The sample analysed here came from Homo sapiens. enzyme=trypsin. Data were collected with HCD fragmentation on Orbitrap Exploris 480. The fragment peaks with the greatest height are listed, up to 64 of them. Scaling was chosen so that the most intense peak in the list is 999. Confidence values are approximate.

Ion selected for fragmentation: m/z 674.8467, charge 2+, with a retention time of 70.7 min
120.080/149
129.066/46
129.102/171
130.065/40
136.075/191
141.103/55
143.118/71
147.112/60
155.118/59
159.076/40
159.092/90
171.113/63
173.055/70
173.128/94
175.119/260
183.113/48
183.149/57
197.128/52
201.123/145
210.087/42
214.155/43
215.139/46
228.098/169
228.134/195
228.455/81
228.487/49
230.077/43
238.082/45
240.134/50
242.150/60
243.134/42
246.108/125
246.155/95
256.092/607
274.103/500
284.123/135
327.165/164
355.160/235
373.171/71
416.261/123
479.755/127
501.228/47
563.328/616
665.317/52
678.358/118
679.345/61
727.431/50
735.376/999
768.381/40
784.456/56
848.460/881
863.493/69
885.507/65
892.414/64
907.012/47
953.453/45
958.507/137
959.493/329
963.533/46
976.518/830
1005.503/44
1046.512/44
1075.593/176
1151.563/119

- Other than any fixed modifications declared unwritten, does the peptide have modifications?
  No, there is none to report.

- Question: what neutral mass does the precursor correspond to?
  1347.679 Da, from (m/z − 1.00728) × 2.

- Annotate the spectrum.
  175.119 (y1 +R), 246.155 (y2 +A), 416.261 (y4 +GI), 563.328 (y5 +F), 678.358 (y6 +D), 735.376 (y7 +G), 848.460 (y8 +L), 976.518 (y9 +Q), 1075.593 (y10 +V), 173.055 (b2 +DG), 274.103 (b3 +T), 373.171 (b4 +V), 501.228 (b5 +Q), 958.507 (y9-H2O), 959.493 (y9-NH3), 479.755 (y9-H2O^2), 256.092 (b3-H2O), 355.160 (b4-H2O), 246.108 (a3), 143.118 (internal LG-CO), 159.076 (internal GT), 171.113 (internal LG), 173.128 (internal TV-CO), 183.113 (internal TV-H2O), 201.123 (internal TV), 214.155 (internal QL-CO), 228.134 (internal VQ), 242.150 (internal QL), 120.080 (immonium F)

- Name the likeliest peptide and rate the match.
  DGTVQLGDFGIAR [99%]

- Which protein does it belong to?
  Serine/threonine-protein kinase Nek1 (NEK1, Q96PY6), residues 139 to 151.

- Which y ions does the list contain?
  y1, y2, y4, y5, y6, y7, y8, y9 and y10.

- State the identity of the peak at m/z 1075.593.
  m/z 1075.593 represents y10, namely the last 10 residues (VQLGDFGIAR), charge 1+.